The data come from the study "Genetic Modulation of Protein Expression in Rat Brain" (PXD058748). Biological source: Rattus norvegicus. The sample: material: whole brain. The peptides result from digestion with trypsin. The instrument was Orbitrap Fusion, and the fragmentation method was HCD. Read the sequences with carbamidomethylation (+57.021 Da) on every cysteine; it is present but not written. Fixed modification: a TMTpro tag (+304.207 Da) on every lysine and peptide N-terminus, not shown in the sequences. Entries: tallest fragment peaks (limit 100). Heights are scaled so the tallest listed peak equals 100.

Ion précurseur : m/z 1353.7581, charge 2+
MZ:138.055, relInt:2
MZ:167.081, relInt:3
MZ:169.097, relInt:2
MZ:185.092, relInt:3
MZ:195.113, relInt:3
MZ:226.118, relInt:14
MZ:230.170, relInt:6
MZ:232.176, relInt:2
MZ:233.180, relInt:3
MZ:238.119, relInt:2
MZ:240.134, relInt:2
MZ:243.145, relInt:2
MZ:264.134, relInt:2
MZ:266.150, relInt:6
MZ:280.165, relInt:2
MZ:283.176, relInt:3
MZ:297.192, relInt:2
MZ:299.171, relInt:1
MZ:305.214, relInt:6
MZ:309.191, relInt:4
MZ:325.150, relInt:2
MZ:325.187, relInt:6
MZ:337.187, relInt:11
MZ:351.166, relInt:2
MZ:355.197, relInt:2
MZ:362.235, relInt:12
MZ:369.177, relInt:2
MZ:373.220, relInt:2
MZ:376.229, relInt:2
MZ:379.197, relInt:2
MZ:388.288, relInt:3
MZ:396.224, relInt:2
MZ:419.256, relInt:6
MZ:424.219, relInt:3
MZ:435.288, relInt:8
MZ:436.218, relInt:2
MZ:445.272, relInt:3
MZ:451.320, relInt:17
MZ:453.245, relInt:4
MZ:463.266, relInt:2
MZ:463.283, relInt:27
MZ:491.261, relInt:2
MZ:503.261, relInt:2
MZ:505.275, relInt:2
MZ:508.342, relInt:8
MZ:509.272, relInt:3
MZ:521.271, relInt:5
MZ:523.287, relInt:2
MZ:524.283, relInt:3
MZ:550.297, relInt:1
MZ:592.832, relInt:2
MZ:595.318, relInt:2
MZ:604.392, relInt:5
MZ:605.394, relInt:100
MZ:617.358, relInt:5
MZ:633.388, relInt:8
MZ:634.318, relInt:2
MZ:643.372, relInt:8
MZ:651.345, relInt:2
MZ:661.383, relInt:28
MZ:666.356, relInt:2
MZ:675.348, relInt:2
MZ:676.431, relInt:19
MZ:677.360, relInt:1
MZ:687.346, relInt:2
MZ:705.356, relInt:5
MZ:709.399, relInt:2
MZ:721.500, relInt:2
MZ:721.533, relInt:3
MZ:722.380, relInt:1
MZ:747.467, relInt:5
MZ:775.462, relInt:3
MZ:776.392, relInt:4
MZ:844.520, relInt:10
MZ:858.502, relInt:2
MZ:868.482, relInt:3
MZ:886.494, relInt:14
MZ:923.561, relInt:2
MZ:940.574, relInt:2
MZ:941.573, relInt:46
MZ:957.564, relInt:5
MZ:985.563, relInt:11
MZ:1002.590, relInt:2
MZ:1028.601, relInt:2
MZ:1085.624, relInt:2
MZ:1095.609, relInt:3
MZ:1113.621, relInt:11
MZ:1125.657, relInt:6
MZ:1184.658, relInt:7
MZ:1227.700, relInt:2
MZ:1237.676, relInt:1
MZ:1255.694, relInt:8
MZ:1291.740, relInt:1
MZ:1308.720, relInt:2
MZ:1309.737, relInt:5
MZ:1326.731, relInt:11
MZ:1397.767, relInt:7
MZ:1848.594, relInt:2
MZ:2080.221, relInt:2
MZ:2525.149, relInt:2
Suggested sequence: GTPTPQVQAAAAPSPSPPAAPGK
Estimated confidence: firm
Modifications: only the fixed ones; Mass error: +0.7 ppm; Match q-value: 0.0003; Protein match: LBH domain containing 2 (Lbhd2, A0ABK0LLT7); Protein positions: 124-146; Species: Rattus norvegicus; Measured neutral mass: 2705.502 Da; Order not shown by the fragments: P3-T4, P5-Q6, P13-S14
Annotation: y1 451.32 | y2 508.34 | y3 605.39 | y4 676.43 | y5 747.47 | y6 844.52 | y7 941.57 | y8 1028.60 | y9 1125.66 | y11 1309.74 | b1 362.24 | b2 463.28 | b4 661.38 | b6 886.49 | b7 985.56 | b8 1113.62 | b9 1184.66 | b10 1255.69 | b11 1326.73 | b12 1397.77 | y11-H2O 1291.74 | b2-H2O 445.27 | b4-H2O 643.37 | b6-H2O 868.48 | b8-H2O 1095.61 | b10-H2O 1237.68 | b11-H2O 1308.72 | a2 435.29 | a4 633.39 | a6 858.50 | a7 957.56 | a8 1085.62 | a10 1227.70 | int PS-H2O 167.08 | int AP 169.10 | int PS 185.09 | int PP 195.11 | int PQ 226.12 | int AAP 240.13 | int PPA 266.15 | int VQA 299.17 | int PQV 325.19 | int PPAA 337.19 | int PSPS 369.18 | int PSPP 379.20 | int PTPQ 424.22 | int PQVQ 453.25 | int PPAAPG 491.26 | int PSPPAA 521.27 | int PTPQV 523.29 | int PQVQA 524.28 | int PQVQAA 595.32 | int PTPQVQ 651.35 | intact tag 305.21